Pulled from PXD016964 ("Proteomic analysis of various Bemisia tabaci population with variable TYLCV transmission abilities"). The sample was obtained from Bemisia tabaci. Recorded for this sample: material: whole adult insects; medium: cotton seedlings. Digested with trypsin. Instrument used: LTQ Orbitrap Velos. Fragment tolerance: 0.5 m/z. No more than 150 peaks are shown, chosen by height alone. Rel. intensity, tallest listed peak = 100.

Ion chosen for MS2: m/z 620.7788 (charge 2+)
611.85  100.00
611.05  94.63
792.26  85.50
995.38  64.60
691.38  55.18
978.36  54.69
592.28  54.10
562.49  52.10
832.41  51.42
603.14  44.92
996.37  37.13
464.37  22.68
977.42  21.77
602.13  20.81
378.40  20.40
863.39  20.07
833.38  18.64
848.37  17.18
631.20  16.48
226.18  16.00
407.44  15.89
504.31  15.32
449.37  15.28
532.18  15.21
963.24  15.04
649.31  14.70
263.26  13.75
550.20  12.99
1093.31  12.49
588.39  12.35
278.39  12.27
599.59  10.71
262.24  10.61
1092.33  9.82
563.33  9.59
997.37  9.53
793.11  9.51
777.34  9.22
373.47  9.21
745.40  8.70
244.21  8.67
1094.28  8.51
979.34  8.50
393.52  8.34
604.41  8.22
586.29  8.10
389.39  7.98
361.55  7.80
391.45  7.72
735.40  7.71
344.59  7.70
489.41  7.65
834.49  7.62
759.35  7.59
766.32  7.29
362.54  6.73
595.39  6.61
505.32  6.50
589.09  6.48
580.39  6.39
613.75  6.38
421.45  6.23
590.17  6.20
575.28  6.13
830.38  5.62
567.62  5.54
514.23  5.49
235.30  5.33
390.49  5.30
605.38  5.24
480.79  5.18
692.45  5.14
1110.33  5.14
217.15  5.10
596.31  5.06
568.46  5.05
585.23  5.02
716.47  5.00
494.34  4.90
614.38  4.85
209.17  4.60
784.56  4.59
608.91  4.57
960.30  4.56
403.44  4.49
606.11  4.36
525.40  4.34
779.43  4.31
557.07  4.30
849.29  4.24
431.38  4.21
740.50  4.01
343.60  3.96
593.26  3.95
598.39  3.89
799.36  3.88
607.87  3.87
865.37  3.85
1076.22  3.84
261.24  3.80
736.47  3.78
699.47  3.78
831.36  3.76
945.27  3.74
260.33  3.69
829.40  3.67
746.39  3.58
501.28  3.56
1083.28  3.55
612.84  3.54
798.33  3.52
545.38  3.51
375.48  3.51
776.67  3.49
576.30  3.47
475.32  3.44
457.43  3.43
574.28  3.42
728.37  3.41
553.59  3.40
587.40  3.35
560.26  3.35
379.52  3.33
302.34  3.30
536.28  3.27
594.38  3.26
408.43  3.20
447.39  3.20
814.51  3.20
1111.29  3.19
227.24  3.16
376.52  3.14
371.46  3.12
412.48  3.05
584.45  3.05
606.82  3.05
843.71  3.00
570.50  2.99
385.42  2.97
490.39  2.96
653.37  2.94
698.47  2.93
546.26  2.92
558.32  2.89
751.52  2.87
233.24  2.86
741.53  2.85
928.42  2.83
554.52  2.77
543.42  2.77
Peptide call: FDDATVQADMK
Assignment confidence: 0.99
Other contenders: none in contention
Backbone bonds with an ion: 9 of 10 | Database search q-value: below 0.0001 | From protein: Heat shock 70 kDa protein cognate 4 (hsp70, Q45XA6) | Species: Bemisia tabaci | Precursor neutral mass: 1239.543 Da | Residues the ladder does not order: M10-K11
Ion assignments: 611.85 p-H2O²⁺ | 792.26 y7 | 691.38 y6 | 978.36 y9 | 592.28 y5 | 464.37 y4 | 863.39 y8 | 848.37 b8 | 631.20 b6-H2O | 449.37 b4 | 532.18 b5-H2O | 963.24 b9 | 649.31 b6 | 263.26 b2 | 550.20 b5 | 1093.31 y10 | 278.39 y2 | 793.11 y7+i | 777.34 b7 | 1094.28 y10+i | 979.34 y9+i | 759.35 b7-H2O | 830.38 b8-H2O | 692.45 y6+i | 849.29 b8+i | 593.26 y5+i | 574.28 y5-H2O